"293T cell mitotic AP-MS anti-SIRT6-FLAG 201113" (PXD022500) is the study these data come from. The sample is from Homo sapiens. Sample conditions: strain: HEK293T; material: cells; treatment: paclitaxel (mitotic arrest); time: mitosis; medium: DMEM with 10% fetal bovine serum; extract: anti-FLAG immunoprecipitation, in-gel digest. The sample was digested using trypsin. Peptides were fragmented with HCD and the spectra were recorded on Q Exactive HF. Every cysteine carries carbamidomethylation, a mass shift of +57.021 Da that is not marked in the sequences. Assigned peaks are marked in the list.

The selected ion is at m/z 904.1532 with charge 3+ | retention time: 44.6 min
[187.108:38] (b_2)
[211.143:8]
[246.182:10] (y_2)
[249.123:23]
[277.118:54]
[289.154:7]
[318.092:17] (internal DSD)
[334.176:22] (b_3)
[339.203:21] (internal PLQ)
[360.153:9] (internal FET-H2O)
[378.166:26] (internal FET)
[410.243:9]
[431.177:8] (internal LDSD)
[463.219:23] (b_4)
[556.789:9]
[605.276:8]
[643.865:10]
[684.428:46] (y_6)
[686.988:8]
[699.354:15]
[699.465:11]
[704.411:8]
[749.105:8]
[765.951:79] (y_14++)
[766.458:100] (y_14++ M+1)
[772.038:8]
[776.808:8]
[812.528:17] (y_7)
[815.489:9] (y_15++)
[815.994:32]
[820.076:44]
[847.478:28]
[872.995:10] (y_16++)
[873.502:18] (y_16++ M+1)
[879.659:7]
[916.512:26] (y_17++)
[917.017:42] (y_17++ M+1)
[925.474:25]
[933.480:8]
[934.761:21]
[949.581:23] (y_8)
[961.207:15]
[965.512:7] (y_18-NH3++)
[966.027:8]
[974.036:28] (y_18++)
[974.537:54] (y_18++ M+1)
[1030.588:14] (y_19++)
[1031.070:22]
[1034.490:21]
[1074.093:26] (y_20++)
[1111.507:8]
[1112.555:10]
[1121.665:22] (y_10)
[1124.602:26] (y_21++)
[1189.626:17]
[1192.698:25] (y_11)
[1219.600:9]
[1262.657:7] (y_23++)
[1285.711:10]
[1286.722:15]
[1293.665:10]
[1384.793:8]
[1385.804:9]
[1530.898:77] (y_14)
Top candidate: SVFETSLDSDVPLQAATHKPEVIVK (very strong)
Modifications: none; Elemental formula: C121H196N30O40; Mass error: +5.6 ppm; Share of listed intensity explained: 61%; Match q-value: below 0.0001; Source protein: DBF4-type zinc finger-containing protein 2 (ZDBF2, Q9HCK1); Position in protein: 952-976; Taxon: Homo sapiens; Measured neutral mass: 2709.438 Da; Order not fixed by the main ion series: S1-V2, P12-Q14, A16-T17, P20-I23, V24-K25